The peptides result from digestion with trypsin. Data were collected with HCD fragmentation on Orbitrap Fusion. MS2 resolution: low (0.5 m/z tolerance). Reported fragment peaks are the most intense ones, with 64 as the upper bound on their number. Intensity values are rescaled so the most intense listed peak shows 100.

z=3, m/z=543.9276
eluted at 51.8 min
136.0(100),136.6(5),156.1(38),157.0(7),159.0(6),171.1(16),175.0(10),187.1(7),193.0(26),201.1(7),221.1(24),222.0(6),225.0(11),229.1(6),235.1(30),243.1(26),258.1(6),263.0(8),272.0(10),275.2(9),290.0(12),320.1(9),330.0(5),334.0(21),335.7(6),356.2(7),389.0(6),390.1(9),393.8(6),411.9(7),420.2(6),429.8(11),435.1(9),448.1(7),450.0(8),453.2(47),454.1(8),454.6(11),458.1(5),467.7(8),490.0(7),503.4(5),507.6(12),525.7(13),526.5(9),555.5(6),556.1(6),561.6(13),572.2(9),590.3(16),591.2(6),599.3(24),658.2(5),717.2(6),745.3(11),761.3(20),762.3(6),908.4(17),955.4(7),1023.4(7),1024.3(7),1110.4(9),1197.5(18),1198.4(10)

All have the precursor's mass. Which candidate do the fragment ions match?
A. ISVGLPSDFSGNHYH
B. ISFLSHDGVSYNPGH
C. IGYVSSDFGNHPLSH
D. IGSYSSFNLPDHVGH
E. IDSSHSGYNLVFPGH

C, sequence IGYVSSDFGNHPLSH. Matching b and y ions: 2 for A, 2 for B, 15 for C, 6 for D and 4 for E.

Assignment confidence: 99%
Marked peaks:
- y1+, 156.1
- y2+, 243.1
- y3+, 356.2
- y4+, 453.2
- y5+, 590.3
- y7+, 761.3
- y8+, 908.4
- y9+, 1023.4
- y10+, 1110.4
- y11+, 1197.5
- y11++, 599.3
- b2+, 171.1
- b3+, 334.0
- y2-H2O+, 225.0
- y5-H2O+, 572.2
- b8++ or y4-H2O+, 435.1
- y8++ or b9-H2O++, 454.6
- imm. Y, 136.0
- y4+ isotope, 454.1
- y5+ isotope, 591.2
- y7+ isotope, 762.3
- y11+ isotope, 1198.4